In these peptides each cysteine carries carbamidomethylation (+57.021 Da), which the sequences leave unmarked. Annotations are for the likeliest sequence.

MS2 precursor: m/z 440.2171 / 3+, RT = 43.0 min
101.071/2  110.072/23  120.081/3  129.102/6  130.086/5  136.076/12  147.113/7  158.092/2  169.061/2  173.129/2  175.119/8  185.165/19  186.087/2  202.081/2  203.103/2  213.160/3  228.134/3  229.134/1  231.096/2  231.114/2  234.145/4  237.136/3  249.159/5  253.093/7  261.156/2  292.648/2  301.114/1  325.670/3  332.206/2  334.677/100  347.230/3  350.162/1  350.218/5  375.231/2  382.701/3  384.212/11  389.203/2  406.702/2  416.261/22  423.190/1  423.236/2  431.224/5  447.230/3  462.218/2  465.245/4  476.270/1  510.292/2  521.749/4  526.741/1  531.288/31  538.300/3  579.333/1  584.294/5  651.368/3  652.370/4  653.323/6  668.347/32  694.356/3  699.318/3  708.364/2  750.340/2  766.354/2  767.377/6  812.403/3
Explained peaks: [(110.07, "imm H"), (136.08, "imm Y"), (158.09, "y1-NH3"), (175.12, "y1"), (249.16, "a2"), (292.65, "y5++"), (350.16, "y6++"), (406.70, "y7++"), (447.23, "y4"), (462.22, "y8-H2O++"), (521.75, "y9++"), (584.29, "y5"), (699.32, "y6"), (812.40, "y7")]
Candidate: IYTELDHANSR
How sure: 99%
PTMs: none
Formula: C56H87N17O20
Calculated monoisotopic mass: 1317.6313 Da
Precursor mass error: -1.4 ppm
Backbone bonds with an ion: 6 of 10
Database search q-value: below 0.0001
Neutral mass: 1317.629 Da

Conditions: The proteins had been digested by trypsin. The data were collected using HCD fragmentation.